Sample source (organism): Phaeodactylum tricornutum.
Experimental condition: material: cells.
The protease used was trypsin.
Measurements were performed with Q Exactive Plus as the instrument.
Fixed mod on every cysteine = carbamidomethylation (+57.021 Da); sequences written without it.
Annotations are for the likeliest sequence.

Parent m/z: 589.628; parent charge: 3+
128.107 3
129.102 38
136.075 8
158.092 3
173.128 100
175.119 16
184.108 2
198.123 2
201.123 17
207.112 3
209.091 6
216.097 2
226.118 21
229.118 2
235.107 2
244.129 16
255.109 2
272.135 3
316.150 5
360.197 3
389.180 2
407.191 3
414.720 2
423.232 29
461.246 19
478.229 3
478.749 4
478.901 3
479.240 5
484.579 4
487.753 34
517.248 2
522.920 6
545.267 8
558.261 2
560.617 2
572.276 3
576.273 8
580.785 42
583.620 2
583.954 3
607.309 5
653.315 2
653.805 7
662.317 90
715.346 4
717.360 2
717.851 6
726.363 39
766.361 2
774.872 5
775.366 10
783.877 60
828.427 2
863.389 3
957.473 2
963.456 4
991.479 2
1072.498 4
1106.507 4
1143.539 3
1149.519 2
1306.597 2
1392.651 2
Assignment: not identified
Neutral mass: 1765.862 Da